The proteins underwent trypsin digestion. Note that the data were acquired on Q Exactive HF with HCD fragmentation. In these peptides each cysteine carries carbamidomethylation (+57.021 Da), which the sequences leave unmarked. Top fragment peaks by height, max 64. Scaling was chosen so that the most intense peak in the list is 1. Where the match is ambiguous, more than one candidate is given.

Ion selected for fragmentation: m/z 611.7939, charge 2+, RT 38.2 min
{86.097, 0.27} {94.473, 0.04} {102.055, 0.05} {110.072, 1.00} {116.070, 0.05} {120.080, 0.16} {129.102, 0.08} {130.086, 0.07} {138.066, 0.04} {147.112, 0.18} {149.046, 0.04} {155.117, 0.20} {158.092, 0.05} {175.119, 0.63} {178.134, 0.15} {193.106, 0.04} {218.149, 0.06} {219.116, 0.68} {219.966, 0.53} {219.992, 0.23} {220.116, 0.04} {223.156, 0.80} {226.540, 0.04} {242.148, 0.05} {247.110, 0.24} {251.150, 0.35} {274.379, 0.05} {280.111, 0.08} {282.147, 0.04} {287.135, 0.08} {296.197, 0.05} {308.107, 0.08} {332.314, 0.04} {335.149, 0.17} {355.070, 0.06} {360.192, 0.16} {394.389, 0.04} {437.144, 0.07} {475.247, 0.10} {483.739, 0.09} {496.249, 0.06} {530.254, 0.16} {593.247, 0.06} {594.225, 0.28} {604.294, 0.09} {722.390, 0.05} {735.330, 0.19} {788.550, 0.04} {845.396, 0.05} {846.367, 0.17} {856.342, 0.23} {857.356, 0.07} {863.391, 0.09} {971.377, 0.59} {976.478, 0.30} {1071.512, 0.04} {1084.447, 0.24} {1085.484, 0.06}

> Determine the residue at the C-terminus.
K (lysine).

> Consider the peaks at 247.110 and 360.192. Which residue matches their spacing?
Observed difference: 113.082. Matching residue: leucine or isoleucine (L/I). Residue mass: 113.084.

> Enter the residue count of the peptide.
A total of 10 residues.

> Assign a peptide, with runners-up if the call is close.
#1 M[Oxidation]VLQMEEQAK [99%]

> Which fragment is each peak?
mz,ion
147.112,y1
218.149,y2
475.247,y4
604.294,y5
735.330,y6
863.391,y7
976.478,y8
247.110,b2
360.192,b3
129.102,y1-H2O
130.086,y1-NH3
846.367,y7-NH3
296.197,b3-CH4SO
219.116,a2
86.097,L/I immonium
102.055,E immonium

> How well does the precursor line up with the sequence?
Compared with the calculated m/z (611.7939), the error amounts to -0.1 ppm.